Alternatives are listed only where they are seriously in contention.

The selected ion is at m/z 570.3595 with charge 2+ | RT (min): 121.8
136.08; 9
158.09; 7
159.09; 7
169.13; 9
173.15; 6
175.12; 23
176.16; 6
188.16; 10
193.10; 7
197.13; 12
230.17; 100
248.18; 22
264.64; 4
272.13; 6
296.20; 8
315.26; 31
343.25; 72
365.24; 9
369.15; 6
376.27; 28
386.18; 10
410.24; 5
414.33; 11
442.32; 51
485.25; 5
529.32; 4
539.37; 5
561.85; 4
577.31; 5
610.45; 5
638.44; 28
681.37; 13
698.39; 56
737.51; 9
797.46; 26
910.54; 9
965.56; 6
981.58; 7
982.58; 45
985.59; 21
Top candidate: [TMT6plex]-LVPVVNNR 0.99
PTMs: a TMT 6/10/11-plex tag on the N-terminus
Monoisotopic mass: 1138.7025 Da
Share of listed intensity explained: 70%
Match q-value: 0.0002
Protein: Dystroglycan 1 (DAG1, Q14118)
Protein positions: 227-234
Peak assignments: 175.12 y1 +R; 698.39 y6; 797.46 y7 +V; 343.25 b1 +[TMT6plex]-L; 442.32 b2 +V; 539.37 b3 +P; 638.44 b4 +V; 737.51 b5 +V; 158.09 y1-NH3; 272.13 y2-NH3; 386.18 y3-NH3; 485.25 y4-NH3; 681.37 y6-NH3; 315.26 a1; 414.33 a2; 610.45 a4; 561.85 prec-NH3(2+); 169.13 internal VP-CO; 197.13 internal VP; 296.20 internal VPV; 410.24 internal PVVN; 230.17 tag ion

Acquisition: The origin of the sample is Homo sapiens. Sample conditions: material: lung tissue; clinical group: never-smoker lung adenocarcinoma without EGFR or ALK alteration; extract: tryptic peptides, high-pH reversed-phase fraction, global proteome; fraction: 19. The digest was prepared with trypsin. The instrument was Q Exactive, and the fragmentation method was HCD.